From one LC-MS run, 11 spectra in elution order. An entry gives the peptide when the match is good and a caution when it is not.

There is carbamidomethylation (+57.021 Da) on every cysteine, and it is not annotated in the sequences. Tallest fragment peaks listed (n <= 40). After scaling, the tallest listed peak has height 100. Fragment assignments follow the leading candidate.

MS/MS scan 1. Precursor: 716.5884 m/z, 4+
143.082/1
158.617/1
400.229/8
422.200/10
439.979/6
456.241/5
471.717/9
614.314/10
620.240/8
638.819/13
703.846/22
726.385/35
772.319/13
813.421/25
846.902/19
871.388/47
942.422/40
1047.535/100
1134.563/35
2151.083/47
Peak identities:
400.229 y3 +PQR
726.385 y7
813.421 y8 +S
1047.535 y10 +PH
1134.563 y11 +S
638.819 y13++ +AA
846.902 y18++
143.082 b2 +AA
772.319 b8
871.388 b9 +V
942.422 b10 +A
471.717 b10++
Sequence: AAEDRDGGVAASASNSGAAASPHSPSAAPQR, probability 0.90
Molecular formula: C114H183N41O46; Theoretical neutral mass: 2862.3241 Da; Mass error: +0.1 ppm; From protein: Uncharacterized protein (CHLRE_06g278183v5, A8J916)

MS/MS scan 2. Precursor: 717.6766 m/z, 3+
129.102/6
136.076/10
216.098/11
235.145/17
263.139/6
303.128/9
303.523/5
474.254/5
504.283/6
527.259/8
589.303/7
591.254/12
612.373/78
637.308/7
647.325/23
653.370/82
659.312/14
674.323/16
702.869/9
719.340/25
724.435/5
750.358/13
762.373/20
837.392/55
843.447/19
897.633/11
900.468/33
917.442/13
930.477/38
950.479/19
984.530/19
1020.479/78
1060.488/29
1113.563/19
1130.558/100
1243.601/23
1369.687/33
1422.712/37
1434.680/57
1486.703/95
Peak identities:
612.373 y6
984.530 y9 +DEK
1113.563 y10 +E
1486.703 y13 +PM(ox)E
263.139 b2 +VY
762.373 b7
129.102 y1-H2O
1422.712 y13-CH4SO
235.145 a2
136.076 immonium Y
Sequence: VYTEATPM(ox)EEDEKPPLTGK, probability 0.90
Molecular formula: C93H147N21O35S; Theoretical neutral mass: 2150.0089 Da; Mass error: -0.4 ppm

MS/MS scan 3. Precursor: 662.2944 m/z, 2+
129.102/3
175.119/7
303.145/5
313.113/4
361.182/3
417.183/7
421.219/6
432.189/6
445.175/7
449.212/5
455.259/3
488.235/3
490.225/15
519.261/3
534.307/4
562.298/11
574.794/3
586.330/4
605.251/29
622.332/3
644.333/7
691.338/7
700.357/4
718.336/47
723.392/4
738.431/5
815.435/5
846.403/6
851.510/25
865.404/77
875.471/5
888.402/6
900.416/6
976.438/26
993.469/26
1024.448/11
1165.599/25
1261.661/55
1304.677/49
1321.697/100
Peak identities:
175.119 y1 +R
361.182 y3 +AD
490.225 y4 +E
605.251 y5 +D
718.336 y6 +I
865.404 y7 +F
993.469 y8 +Q
976.438 y8-NH3
488.235 y8-H2O++
313.113 b4-H2O
Sequence: GGSEQFIDEADR, probability 0.99
Molecular formula: C54H82N16O23; Theoretical neutral mass: 1322.5739 Da; Mass error: +0.3 ppm; From protein: T-complex protein 1 subunit eta (CHLRE_01g026550v5, A0A2K3E6E9)

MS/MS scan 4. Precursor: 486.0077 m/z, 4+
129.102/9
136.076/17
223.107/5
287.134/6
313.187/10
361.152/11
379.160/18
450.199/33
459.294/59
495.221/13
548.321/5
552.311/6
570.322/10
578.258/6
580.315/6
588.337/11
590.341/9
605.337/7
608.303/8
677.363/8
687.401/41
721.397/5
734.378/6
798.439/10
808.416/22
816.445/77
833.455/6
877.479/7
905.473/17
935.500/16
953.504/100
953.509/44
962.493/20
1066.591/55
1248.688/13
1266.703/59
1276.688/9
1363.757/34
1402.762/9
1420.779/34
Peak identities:
459.294 y4
588.337 y5 +E
687.401 y6 +V
816.445 y7 +E
953.504 y8 +H
1066.591 y9 +I
590.341 y10++ +L
1266.703 y11 +S
1363.757 y12 +P
1420.779 y13 +G
379.160 b3 +YSQ
450.199 b4 +A
578.258 b6 +AG
129.102 y1-H2O
570.322 y5-H2O
798.439 y7-H2O
935.500 y8-H2O
1248.688 y11-H2O
1402.762 y13-H2O
361.152 b3-H2O
223.107 a2
287.134 SQA internal
313.187 PSK internal
495.221 HEVE internal
548.321 PSLIH internal
677.363 PSLIHE internal
136.076 immonium Y
Sequence: YSQAAGPSLIHEVEPSKK, probability 0.99
Molecular formula: C86H137N23O28; Theoretical neutral mass: 1940.0003 Da; Mass error: +0.7 ppm

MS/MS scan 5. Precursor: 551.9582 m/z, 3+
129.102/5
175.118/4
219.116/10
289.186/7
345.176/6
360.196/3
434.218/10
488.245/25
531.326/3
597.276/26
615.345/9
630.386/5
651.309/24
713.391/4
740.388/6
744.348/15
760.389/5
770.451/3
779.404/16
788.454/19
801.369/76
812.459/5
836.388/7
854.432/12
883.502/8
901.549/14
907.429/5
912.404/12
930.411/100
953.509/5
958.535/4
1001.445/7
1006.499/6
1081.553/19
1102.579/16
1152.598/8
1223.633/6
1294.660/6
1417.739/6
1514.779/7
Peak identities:
740.388 y6
854.432 y7 +N
953.509 y8 +V
1081.553 y10 +GA
1152.598 y11 +A
1223.633 y12 +A
1294.660 y13 +A
360.196 b3 +M(ox)VL
129.102 y1-H2O
219.116 a2
Sequence: M(ox)VLAAAGAVNHDELVK, probability 0.90
Molecular formula: C71H120N20O23S; Theoretical neutral mass: 1652.8556 Da; Mass error: -1.7 ppm; From protein: mitochondrial processing peptidase (CHLRE_12g523850v5, A8J5P7)

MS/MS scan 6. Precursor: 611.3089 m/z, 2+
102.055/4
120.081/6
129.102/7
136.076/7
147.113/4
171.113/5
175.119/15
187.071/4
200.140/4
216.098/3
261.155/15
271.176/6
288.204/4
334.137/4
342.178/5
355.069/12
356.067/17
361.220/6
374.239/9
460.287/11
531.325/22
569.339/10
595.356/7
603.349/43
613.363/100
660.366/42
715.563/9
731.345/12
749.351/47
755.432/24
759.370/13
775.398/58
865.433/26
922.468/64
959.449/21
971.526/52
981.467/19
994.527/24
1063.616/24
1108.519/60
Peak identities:
175.119 y1 +R
361.220 y3 +VS
460.287 y4 +V
531.325 y5 +A
660.366 y6 +E
775.398 y7 +D
922.468 y8 +F
1108.519 y10 +GE
171.113 b2 +LG
334.137 GEF internal
102.055 immonium E
120.081 immonium F
Sequence: LGEFDEAVVSR, probability 0.99
Molecular formula: C53H84N14O19; Theoretical neutral mass: 1220.6037 Da; Mass error: -0.4 ppm; From protein: ABC transporter domain-containing protein (CHLRE_10g439000v5, A0A2K3DAD7)

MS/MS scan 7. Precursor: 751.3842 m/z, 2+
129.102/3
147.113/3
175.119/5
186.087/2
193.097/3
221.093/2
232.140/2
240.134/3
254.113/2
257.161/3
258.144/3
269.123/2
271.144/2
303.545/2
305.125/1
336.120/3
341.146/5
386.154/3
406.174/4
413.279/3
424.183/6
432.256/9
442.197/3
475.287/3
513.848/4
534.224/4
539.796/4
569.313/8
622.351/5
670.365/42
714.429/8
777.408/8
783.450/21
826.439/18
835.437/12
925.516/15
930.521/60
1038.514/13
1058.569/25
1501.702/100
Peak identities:
147.113 y1 +K
475.287 y4 +SLQ
826.439 y7 +HDV
925.516 y8 +V
221.093 b2 +GY
336.120 b3 +D
129.102 y1-H2O
257.161 y2-H2O
258.144 y2-NH3
193.097 a2
Sequence: GYDQIVHDVSLQK, probability 0.90
Molecular formula: C66H104N18O22; Theoretical neutral mass: 1500.7573 Da; Mass error: -2.3 ppm; From protein: 1-deoxy-D-xylulose-5-phosphate synthase (dxs, O81954)

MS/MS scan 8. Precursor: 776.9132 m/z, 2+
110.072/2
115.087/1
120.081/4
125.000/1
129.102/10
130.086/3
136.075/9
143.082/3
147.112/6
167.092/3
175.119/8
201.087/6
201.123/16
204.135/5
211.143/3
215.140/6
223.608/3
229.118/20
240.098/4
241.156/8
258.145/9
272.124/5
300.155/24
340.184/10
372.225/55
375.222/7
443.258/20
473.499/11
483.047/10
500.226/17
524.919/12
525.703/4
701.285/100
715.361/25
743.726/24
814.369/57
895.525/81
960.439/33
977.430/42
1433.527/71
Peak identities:
147.112 y1 +K
204.135 y2 +G
372.225 y4 +PA
443.258 y5 +A
895.525 y9
229.118 b2 +DL
300.155 b3 +A
500.226 b5 +AE
129.102 y1-H2O
130.086 y1-NH3
258.145 y3-NH3
201.123 a2
272.124 AAE internal
340.184 PLE internal
Sequence: DLAAEASPLELAPAGK, probability 0.99
Molecular formula: C68H113N17O24; Theoretical neutral mass: 1551.8144 Da; Mass error: -1.7 ppm; From protein: Uncharacterized protein (CHLRE_08g365450v5, A0A2K3DGW6)

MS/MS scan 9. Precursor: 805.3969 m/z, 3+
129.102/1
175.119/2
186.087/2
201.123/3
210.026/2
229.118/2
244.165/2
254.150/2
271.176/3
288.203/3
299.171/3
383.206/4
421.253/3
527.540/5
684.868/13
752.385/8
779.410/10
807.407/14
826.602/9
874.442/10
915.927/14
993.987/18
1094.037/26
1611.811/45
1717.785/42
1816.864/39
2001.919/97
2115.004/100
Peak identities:
175.119 y1 +R
421.253 y3 +VF
1717.785 y14
1816.864 y15 +V
993.987 y17++ +AV
2115.004 y19 +GA
229.118 b2 +DI
201.123 a2
254.150 VGP internal
299.171 GAAV internal
383.206 PER internal
Sequence: DIAGAAVVGPLPERECENDVFR, probability 0.85; or EPSLRSFGGSSFGGICALCAALR via the M+1 peak, probability 0.10
Molecular formula: C103H164N30O35S; Theoretical neutral mass: 2413.1696 Da; Mass error: -0.3 ppm; From protein: DUF155 domain-containing protein (CHLRE_08g374950v5, A0A2K3DHM3)

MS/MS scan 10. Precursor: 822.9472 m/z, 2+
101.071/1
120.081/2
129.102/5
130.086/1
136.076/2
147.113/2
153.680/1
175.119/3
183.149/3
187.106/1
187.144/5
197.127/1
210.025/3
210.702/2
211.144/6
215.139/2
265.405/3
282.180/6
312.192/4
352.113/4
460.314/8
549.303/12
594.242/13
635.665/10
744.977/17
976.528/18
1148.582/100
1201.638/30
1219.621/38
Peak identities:
147.113 y1 +K
460.314 y4 +TLV
1148.582 y10
1219.621 y11 +A
129.102 y1-H2O
130.086 y1-NH3
183.149 PI-CO internal
187.144 TL-CO internal
197.127 TL-H2O internal
211.144 PI internal
215.139 TL internal
282.180 PIA internal
120.081 immonium F
Sequence: KSPIAPDVDFDTLVK, probability 0.90
Molecular formula: C75H121N17O24; Theoretical neutral mass: 1643.8770 Da; Mass error: +1.7 ppm; From protein: Uncharacterized protein (CHLRE_06g269950v5, A8HW56)

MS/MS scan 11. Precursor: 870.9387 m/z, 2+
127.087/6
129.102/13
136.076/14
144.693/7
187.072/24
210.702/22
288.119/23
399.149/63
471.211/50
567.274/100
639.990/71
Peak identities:
567.274 y5
288.119 b3 +ETG
129.102 y1-H2O
399.149 b4-H2O
187.072 GE internal
136.076 immonium Y
Sequence: ETGEVIVFEGIYAADK, probability 0.60; or another sequence or form, probability 0.40

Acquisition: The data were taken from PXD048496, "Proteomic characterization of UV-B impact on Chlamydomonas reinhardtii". The analysed material came from Chlamydomonas reinhardtii. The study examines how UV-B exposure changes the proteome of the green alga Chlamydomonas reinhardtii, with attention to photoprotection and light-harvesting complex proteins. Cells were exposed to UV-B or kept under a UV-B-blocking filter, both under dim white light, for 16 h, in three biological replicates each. Conditions of this sample: material: cells, membrane-enriched pellet; treatment: UV-B; time: 16 h; medium: High Salt Medium. Protease used: trypsin. These spectra were measured on Q Exactive HF.